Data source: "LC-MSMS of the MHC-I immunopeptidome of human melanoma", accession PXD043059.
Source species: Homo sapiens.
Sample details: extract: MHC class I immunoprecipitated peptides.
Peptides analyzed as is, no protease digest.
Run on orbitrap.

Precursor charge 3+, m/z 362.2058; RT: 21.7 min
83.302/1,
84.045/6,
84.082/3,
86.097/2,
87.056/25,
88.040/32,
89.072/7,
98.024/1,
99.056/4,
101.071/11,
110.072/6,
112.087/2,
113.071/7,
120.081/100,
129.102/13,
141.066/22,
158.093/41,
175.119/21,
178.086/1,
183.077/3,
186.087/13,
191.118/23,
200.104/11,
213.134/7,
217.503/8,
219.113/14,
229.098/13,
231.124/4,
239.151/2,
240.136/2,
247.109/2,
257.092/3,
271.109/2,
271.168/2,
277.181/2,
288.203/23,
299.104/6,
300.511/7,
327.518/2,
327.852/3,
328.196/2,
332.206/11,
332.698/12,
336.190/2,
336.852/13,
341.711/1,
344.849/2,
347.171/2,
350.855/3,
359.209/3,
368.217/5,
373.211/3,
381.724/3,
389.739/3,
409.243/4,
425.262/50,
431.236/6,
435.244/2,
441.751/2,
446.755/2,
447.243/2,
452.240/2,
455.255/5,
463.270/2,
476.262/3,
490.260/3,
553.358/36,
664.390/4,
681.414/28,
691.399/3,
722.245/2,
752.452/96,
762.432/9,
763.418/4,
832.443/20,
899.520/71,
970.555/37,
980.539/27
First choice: NAFAQKHLR - 0.99
Modified residues: none
Molecular formula: C48H77N17O12
Monoisotopic mass: 1083.5938 Da
Precursor mass error: +1.7 ppm
Intensity explained: 70%
Cleavages seen: 8 of 8
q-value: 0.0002
From protein: Engulfment and cell motility protein 2 (ELMO2, Q96JJ3)
Location: 256-264
Organism: Homo sapiens
Neutral mass: 1083.596 Da
Order taken from the database: none
Peak identities: 84.045 -> immonium Q-NH3; 84.082 -> immonium K-NH3; 86.097 -> immonium L/I; 87.056 -> a1; 101.071 -> immonium Q; 110.072 -> immonium H; 112.087 -> immonium R-NH3; 120.081 -> immonium F; 158.093 -> a2; 175.119 -> y1; 186.087 -> b2; 191.118 -> int. AF-CO; 200.104 -> int. AQ; 213.134 -> y3++; 219.113 -> int. AF; 277.181 -> y4++; 288.203 -> y2; 300.511 -> y7+++; 328.196 -> int. AQK; 332.698 -> y5-NH3++; 347.171 -> int. FAQ; 368.217 -> y6-NH3++; 425.262 -> y3; 441.751 -> y7-NH3++; 553.358 -> y4; 664.390 -> y5-NH3; 681.414 -> y5; 752.452 -> y6; 899.520 -> y7; 970.555 -> y8